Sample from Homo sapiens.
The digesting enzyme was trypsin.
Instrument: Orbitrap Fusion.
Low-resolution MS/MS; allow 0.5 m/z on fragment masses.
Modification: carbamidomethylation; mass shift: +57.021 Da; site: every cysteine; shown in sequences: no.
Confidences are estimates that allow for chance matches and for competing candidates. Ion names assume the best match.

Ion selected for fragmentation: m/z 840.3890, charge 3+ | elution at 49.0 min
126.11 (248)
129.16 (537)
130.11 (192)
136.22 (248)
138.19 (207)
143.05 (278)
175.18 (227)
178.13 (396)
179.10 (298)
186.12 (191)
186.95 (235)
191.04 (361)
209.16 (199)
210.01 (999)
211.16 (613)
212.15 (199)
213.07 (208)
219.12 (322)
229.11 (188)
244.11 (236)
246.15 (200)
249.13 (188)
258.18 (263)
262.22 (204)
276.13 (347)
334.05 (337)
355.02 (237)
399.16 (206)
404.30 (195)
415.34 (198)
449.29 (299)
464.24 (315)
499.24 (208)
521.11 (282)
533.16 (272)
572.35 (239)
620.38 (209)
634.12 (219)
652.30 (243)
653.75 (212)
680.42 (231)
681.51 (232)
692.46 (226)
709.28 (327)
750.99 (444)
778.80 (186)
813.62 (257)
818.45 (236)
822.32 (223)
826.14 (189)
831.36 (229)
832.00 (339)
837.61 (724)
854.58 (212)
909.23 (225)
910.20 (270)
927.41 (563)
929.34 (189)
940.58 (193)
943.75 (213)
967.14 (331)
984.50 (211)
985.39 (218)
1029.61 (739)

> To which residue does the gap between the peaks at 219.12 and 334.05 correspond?
Gap: 114.93 | Match: aspartate (D) | Residue mass: 115.03

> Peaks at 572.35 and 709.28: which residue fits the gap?
Here the gap is 136.93, a match for histidine (H) with its residue mass of 137.06.

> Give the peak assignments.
[(175.18, "y1 +R"), (572.35, "y5"), (709.28, "y6 +H"), (909.23, "y8 +TV"), (837.61, "y14++"), (1029.61, "y18++"), (219.12, "b2 +SM"), (334.05, "b3 +D"), (191.04, "a2"), (136.22, "imm. Y")]

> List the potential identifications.
SMDQPEGTPVELYYTVHPGNER - very strong, 99%

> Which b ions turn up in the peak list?
b2 and b3.

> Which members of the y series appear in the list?
y1, y5, y6, y8, y14 and y18.